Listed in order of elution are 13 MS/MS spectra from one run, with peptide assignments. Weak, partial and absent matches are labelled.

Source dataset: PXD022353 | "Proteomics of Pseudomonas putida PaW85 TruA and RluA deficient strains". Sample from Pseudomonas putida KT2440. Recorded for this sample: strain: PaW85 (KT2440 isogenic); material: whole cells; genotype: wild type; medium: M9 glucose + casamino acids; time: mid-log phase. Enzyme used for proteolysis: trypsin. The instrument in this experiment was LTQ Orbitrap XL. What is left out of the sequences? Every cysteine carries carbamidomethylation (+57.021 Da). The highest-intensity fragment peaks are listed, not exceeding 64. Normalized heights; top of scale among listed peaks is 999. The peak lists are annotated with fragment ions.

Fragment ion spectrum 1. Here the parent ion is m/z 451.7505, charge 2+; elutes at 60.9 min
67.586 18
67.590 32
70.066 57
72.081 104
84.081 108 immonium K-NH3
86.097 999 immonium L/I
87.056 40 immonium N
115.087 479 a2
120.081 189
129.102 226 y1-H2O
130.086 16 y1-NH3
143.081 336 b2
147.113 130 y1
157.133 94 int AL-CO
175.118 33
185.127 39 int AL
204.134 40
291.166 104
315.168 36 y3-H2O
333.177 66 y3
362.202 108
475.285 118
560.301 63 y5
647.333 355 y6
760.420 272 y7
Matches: {"AALSNIADK": 0.99}
Order not shown by the fragments: N5-I6, A7-D8

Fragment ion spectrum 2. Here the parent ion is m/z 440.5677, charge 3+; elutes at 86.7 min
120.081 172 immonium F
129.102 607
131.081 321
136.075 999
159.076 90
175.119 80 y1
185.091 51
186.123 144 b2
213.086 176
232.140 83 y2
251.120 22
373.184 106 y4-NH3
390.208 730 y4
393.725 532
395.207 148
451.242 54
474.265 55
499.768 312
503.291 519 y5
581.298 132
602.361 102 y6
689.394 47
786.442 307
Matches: {"GKPFQCVIGTGR": 0.99}
Order not shown by the fragments: G1-K2, P3-C6, G9-T10

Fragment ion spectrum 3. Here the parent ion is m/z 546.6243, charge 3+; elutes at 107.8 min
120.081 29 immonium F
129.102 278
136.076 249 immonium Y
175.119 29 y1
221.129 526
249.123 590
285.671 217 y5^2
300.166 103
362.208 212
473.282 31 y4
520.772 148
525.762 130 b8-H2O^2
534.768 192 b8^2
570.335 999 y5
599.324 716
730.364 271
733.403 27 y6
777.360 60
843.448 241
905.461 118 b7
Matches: {"MDRLFNKYPAINR": 0.90}
Order not shown by the fragments: M1-K7, A10-N12

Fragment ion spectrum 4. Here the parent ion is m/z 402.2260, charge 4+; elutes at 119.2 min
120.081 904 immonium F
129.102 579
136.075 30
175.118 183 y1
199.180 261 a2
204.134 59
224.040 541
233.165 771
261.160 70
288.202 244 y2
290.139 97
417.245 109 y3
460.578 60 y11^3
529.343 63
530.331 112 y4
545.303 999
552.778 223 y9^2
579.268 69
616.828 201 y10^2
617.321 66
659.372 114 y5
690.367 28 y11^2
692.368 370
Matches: {"LLFKDSDKEIELR": 0.99}
Order not shown by the fragments: D5-K8

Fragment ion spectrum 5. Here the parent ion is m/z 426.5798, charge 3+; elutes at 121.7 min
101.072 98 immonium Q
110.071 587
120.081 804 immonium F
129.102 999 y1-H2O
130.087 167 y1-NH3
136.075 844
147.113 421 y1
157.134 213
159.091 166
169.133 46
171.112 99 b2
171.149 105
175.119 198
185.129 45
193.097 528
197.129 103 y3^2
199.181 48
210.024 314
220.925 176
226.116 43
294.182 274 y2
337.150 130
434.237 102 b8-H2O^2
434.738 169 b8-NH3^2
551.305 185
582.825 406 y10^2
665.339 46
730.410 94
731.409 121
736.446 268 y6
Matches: {"IGQDKPVFVFK": 0.99}
Order not shown by the fragments: Q3-K5, P6-F8

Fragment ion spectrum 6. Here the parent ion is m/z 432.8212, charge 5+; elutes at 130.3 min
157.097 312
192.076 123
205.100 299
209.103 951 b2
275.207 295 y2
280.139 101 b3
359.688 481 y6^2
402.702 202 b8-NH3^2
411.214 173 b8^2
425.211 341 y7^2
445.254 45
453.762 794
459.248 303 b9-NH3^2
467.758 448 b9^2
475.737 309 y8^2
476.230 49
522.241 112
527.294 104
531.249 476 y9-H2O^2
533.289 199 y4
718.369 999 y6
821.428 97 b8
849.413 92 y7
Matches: {"AHAGKLENIFETMGQEEKK": 0.99}
Order not shown by the fragments: A1-H2, G4-N8, F10-E11, G14-Q15

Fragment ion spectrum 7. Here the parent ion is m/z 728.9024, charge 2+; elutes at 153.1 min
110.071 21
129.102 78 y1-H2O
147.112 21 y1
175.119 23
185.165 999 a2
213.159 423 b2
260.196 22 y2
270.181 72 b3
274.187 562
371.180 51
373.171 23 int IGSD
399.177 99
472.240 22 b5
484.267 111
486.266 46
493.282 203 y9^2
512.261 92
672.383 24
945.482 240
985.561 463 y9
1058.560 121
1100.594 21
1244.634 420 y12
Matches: {"VIGSDPETDLAVLK": 0.90}
Order not shown by the fragments: V1-I2, S4-D5, P6-V12
Apparently also in the isolation window: GFGHICISVPDVR, 2+, precursor 728.87. Ions: y1 (175.119), y2 (274.187), b4 (399.177), y4 (486.266), b5 (512.261), y8 (945.482), y9 (1058.560)

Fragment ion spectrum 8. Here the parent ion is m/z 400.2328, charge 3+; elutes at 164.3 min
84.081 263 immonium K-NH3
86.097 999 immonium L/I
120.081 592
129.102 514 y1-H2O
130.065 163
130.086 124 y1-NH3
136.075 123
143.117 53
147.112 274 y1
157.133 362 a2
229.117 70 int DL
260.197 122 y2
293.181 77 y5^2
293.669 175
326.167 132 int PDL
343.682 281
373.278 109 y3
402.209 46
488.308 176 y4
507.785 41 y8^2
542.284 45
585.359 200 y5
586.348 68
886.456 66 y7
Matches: {"ALKDWPDLLK": 0.99}
Order not shown by the fragments: A1-L2, D4-W5

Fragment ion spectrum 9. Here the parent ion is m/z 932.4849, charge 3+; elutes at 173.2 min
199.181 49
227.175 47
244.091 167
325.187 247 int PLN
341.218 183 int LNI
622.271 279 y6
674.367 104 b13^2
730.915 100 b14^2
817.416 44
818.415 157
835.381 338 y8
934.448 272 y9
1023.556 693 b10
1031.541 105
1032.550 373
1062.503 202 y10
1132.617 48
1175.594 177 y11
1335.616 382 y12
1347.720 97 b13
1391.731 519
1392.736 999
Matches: {"LSEQRPAGLAPLNICLQVNVSGEDSK": 0.45, "LSEQRPAGLAPLNLCLQVNVSGEDSK": 0.45}
Mass alone cannot separate the I and L versions.

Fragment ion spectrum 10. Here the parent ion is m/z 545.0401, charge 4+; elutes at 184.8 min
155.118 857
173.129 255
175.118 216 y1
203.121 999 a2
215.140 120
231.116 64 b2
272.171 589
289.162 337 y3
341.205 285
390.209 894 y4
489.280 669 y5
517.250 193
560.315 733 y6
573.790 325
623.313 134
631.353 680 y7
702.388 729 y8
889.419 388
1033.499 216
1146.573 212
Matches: {"VMPDRIETGTYLVAAAVTGGR": 0.90}
Order not shown by the fragments: V1-M2, P3-V13

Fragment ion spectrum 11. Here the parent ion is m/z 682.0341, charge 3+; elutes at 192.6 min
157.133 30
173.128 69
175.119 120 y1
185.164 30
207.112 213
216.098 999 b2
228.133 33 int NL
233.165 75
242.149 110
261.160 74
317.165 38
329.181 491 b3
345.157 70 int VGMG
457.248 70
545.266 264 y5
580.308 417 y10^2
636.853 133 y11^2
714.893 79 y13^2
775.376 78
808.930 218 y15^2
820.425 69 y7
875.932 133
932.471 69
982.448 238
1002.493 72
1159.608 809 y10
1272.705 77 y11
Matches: {"TNLVGMGVLPLEFKPGTDR": 0.99}
Order not shown by the fragments: T1-N2, G5-M6, G7-V8, P10-E12, F13-K14, P15-D18

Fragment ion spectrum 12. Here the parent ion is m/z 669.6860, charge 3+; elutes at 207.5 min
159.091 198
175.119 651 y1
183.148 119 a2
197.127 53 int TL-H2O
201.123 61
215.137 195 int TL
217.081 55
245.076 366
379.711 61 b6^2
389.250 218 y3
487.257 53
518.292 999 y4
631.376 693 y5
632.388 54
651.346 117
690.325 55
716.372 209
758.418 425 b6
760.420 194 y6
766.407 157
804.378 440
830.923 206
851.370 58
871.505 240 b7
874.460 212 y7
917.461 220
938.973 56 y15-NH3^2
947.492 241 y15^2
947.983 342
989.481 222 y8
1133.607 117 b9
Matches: {"LPYRIDLFDNEIETLR": 0.90}
Order not shown by the fragments: P2-D6, T14-L15

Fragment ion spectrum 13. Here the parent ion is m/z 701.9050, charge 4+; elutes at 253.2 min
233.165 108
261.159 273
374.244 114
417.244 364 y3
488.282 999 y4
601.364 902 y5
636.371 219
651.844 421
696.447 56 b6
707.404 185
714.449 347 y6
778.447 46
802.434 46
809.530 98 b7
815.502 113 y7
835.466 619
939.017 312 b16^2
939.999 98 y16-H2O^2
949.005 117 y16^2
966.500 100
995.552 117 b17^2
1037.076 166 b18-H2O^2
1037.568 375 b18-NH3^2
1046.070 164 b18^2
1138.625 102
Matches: {"MLKPILLVEDNPRDLELTLLALER": 0.90}
Order not shown by the fragments: M1-L6, E9-E16, L22-R24